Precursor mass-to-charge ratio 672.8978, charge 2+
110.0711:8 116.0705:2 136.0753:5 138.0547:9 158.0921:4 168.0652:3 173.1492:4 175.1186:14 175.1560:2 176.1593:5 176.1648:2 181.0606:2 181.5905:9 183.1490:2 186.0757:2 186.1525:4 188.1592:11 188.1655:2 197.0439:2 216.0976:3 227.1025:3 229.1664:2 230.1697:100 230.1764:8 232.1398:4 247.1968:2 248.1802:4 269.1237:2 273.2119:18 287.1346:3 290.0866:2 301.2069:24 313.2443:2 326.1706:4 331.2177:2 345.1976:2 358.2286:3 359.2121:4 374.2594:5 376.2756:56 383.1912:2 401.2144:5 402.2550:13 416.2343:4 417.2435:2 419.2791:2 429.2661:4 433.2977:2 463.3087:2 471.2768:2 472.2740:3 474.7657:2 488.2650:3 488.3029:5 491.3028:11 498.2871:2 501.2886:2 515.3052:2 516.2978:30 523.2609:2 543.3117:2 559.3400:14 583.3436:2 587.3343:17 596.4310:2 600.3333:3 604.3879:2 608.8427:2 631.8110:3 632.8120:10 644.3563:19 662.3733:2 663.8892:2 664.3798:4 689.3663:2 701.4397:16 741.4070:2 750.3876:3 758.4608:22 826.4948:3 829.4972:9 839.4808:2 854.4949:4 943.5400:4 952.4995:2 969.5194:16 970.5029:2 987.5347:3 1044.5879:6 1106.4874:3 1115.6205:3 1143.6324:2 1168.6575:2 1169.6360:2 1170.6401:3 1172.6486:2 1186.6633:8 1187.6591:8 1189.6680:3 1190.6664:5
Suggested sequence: (+229.16)-ATNAGPLDK(+229.16) (very high)
Modifications: a TMT 6/10/11-plex tag on the N-terminus and a TMT 6/10/11-plex tag on K9
Molecular formula: C53[13C]8H103N13[15N]2O18
Calculated mass: 1343.7815 Da
Matched intensity: 63%
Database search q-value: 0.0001
Source protein: Mediator of RNA polymerase II transcription subunit 1 (MED1, A0A8D1BRE9)
Observed mass: 1343.781 Da
Order not fixed by the main ion series: none
Annotated peaks: 230.1697 intact tag; 376.2756 y1; 516.2978 b3; 301.2069 b1; 758.4608 y5; 644.3563 b5; 273.2119 a1; 587.3343 b4; 701.4397 y4; 969.5194 b8; 559.3400 a4; 402.2550 b2; 491.3028 y2; 829.4972 y6; 1044.5879 y8; 488.3029 a3; 374.2594 a2; 943.5400 y7; 664.3798 prec-NH3++; 854.4949 b7; 326.1706 int(PLD); 826.4948 a7; 216.0976 int(TN); 472.2740 y7++; 287.1346 int(TNA); 498.2871 b3-H2O; 383.1912 int(GPLD); 269.1237 int(TNA-H2O); 604.3879 y3; 663.8892 prec-H2O++; 741.4070 b6; 952.4995 b8-NH3

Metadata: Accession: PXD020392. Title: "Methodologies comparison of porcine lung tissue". Source organism: Sus scrofa domesticus. Lung proteins extracted by boiling in SDS/NP-40 lysis buffer, BCA and in-gel quantitation, TMT 11-plex labelling, peptide fractionation, Orbitrap LC-MS with MS2, SPS-MS3 or RTS-MS3 acquisition. Recorded for this sample: material: lung tissue; tmt mix: control and hydrogen sulfide inhalation lung samples; fraction: fraction 4. The proteins had been digested by trypsin. These are HCD spectra acquired on Orbitrap Fusion Lumos.